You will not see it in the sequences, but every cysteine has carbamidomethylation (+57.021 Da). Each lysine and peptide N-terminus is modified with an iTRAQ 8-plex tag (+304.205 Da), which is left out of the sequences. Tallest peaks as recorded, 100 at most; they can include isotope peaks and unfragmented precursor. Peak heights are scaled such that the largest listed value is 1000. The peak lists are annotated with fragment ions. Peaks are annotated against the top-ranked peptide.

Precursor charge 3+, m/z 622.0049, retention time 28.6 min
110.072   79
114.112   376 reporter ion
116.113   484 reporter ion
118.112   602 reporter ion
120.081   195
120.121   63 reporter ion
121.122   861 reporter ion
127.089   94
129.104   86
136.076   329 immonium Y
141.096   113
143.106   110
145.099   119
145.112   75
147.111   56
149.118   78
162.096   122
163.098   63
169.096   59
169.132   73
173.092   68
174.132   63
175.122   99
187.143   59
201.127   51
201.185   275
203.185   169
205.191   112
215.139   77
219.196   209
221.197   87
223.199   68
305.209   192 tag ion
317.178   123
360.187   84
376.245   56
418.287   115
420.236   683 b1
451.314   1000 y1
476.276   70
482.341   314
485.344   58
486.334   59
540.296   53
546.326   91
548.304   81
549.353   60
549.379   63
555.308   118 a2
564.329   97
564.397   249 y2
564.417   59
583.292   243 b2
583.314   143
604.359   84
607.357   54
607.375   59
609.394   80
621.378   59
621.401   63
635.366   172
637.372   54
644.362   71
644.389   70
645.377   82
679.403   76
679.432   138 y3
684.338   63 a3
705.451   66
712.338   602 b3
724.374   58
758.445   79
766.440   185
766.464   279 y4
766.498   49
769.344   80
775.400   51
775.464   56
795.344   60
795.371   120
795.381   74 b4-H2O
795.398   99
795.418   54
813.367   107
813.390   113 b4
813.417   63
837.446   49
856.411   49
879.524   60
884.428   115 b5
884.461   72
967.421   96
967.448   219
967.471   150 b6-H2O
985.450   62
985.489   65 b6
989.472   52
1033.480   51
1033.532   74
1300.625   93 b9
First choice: DYETATLSDIK
Reliability: 0.99
PTMs: only the fixed ones | Explained intensity: 50% | Bonds covered: 10 of 10 | Protein: Actinin alpha 4 (ACTN4, A0ABI8AA22) | Protein positions: 553-563 | Measured neutral mass: 1862.993 Da | Order taken from the database: none

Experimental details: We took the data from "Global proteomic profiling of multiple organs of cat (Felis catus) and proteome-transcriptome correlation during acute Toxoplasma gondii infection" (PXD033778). Organism(s): Felis catus. Sample conditions: time: 7 days post-infection. Digestion enzyme: trypsin. Instrument | TripleTOF 5600.